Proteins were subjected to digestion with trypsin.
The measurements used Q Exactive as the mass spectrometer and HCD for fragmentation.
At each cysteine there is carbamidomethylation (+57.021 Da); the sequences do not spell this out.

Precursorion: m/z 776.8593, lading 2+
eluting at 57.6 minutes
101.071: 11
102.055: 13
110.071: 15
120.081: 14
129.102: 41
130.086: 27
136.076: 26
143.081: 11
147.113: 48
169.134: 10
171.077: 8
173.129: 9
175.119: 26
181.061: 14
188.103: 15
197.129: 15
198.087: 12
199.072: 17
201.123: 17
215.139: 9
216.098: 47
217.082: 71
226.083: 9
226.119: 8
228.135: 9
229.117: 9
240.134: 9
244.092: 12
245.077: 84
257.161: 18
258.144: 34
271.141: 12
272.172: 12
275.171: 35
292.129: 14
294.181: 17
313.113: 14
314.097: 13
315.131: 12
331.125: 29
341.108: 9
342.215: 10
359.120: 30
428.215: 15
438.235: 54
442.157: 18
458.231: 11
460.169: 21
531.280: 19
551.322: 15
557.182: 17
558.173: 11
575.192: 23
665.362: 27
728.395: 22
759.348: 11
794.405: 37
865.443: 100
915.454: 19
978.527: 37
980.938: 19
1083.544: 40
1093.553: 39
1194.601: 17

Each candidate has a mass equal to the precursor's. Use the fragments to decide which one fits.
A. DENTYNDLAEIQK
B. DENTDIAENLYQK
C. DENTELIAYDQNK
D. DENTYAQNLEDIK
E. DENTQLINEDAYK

B, namely DENTDIAENLYQK. Matches (b and y ions) = 7 for A, 14 for B, 6 for C, 6 for D and 6 for E.

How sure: very high, 99%
Annotation:
y1: 147.113
y2: 275.171
y3: 438.235
y4: 551.322
y5: 665.362
y6: 794.405
y7: 865.443
y8: 978.527
y9: 1093.553
y10: 1194.601
b2: 245.077
b3: 359.120
b4: 460.169
b5: 575.192
y1-H2O: 129.102
y1-NH3: 130.086
y2-H2O: 257.161
y2-NH3: 258.144
b3-H2O: 341.108
b4-H2O: 442.157
b5-H2O: 557.182
b5-NH3: 558.173
a2: 217.082
a3: 331.125
int NT-CO: 188.103
int NT-H2O: 198.087
int DI-CO: 201.123
int NT: 216.098
int EN-H2O: 226.083
int NL: 228.135
int DI: 229.117
int EN: 244.092
int YQ: 292.129
int AEN: 315.131
int IAEN: 428.215
Q immonium: 101.071
E immonium: 102.055
Y immonium: 136.076